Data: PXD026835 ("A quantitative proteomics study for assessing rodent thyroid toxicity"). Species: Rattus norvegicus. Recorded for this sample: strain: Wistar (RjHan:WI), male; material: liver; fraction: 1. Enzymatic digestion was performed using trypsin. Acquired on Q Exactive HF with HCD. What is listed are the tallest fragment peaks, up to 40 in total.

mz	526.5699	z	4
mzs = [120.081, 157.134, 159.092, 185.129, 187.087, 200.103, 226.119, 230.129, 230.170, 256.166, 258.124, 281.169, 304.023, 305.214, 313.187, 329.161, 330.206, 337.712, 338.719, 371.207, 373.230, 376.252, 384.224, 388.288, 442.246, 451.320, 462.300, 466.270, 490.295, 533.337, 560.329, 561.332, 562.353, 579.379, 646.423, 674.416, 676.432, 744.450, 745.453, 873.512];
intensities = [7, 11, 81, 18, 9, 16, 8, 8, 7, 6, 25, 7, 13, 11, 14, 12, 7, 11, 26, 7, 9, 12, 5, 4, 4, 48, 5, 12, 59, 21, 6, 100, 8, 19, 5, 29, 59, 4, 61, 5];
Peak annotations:
- internal AI-CO, 157.134
- immonium W, 159.092
- internal AI, 185.129
- internal AQ, 200.103
- internal PQ, 226.119
- internal AW-CO, 230.129
- internal AIA, 256.166
- internal AW, 258.124
- cleaved tag, 305.214
- internal LAQ, 313.187
- internal AWA, 329.161
- y3-NH3^2, 330.206
- y3^2, 338.719
- internal IAW, 371.207
- b1, 376.252
- internal ALAQ, 384.224
- internal AIAW, 442.246
- y1, 451.320
- a2, 462.300
- b2, 490.295
- a3, 533.337
- b3, 561.332
- y2-NH3, 562.353
- y2, 579.379
- a4, 646.423
- b4, 674.416
- y3, 676.432
- b5, 745.453
Matches: {"[TMTpro]-ANAIAWALAQIPQK[TMTpro]": 0.99}
Modified residues: a TMTpro tag on the N-terminus and a TMTpro tag on K14; Elemental formula: C85[13C]14H161N21[15N]4O24; Monoisotopic mass: 2102.2497 Da; Precursor error: +0.4 ppm; Backbone bonds with an ion: 8 of 13; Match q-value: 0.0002; Observed mass: 2102.250 Da